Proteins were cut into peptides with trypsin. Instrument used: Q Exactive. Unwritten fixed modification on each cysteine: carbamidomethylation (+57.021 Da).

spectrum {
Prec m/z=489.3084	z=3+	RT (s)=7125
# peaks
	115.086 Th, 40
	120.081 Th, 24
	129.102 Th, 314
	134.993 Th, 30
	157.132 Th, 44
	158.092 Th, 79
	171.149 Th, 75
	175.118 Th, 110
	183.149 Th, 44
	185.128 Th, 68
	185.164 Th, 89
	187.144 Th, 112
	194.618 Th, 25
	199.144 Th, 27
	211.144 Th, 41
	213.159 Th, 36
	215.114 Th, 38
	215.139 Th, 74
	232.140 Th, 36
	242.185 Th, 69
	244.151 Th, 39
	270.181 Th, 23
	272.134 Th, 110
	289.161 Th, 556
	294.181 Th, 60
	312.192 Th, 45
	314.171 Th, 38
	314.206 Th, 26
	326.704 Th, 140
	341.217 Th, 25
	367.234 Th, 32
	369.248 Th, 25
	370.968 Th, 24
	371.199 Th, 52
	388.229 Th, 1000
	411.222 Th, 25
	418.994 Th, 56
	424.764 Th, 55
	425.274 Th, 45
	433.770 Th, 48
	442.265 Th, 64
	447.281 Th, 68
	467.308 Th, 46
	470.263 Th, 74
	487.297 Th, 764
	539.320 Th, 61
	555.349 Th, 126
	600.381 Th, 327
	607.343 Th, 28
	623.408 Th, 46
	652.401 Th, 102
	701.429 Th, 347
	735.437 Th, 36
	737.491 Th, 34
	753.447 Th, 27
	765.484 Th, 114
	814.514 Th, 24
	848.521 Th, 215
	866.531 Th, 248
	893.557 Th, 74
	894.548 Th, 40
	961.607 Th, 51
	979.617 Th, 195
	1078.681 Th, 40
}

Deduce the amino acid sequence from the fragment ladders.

The uncharged mass of the precursor at m/z 489.3084 (3+) is 1464.903 Da.

Reading the y ions from the C-terminus, with water plus a proton (19.018) as the start:
y1 175.118: +156.100 = R
y2 232.140: +57.022 = G
y3 289.161: +57.021 = G
y4 388.229: +99.068 = V
y5 487.297: +99.068 = V
y6 600.381: +113.084 = L/I
y7 701.429: +101.048 = T
y8 814.514: +113.085 = L/I
Gap between the last y ion and the whole peptide (MH+): 651.40 = a stretch of undetermined residues

Beginning at a proton (1.007), read the b ions from the N-terminus:
b2 242.185: +241.178 = perhaps K + L/I (order unknown)
b ion 555.349: +313.164 = a stretch of undetermined residues
b ion 652.401: +97.052 = P
b ion 765.484: +113.083 = L/I
b ion 866.531: +101.047 = T
b ion 979.617: +113.086 = L/I
b ion 1078.681: +99.064 = V

From these steps alone: [241.178][313.164]PLTLVVGGR. L = Leu or Ile.

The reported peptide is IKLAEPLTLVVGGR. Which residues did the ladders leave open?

IK weighs 241.179, for the gap of 241.178.
LAE weighs 313.164, for the gap of 313.164.
Calculated mass 1464.903 Da; observed 1464.903 Da.

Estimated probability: 95%
Competing matches: KILAEPLTLVVGGR, 5%
Interpreted peaks, taking the likeliest candidate:
y1	175.118
y2	232.140
y3	289.161
y4	388.229
y4^2	194.618
y5	487.297
y5^2	244.151
y6	600.381
y7	701.429
y8	814.514
b2	242.185
b5	555.349
b6	652.401
b6^2	326.704
b7	765.484
b8	866.531
b8^2	433.770
b9	979.617
b10	1078.681
y1-NH3	158.092
y2-NH3	215.114
y3-NH3	272.134
y4-NH3	371.199
y9-H2O	893.557
y9-H2O^2	447.281
b8-H2O	848.521
b8-H2O^2	424.764
b9-H2O	961.607
a7	737.491
LA-CO internal	157.132
VV-CO internal	171.149
PL-CO internal	183.149
LA internal	185.128
LV-CO internal	185.164
LT-CO internal	187.144
VV internal	199.144
PL internal	211.144
LV internal	213.159
LT internal	215.139
PLT-H2O internal	294.181
PLT internal	312.192
LAE internal	314.171
TLV internal	314.206
LVVG internal	369.248
LAEP internal	411.222
PLTL internal	425.274
KLAE internal	442.265
PLTLVV internal	623.408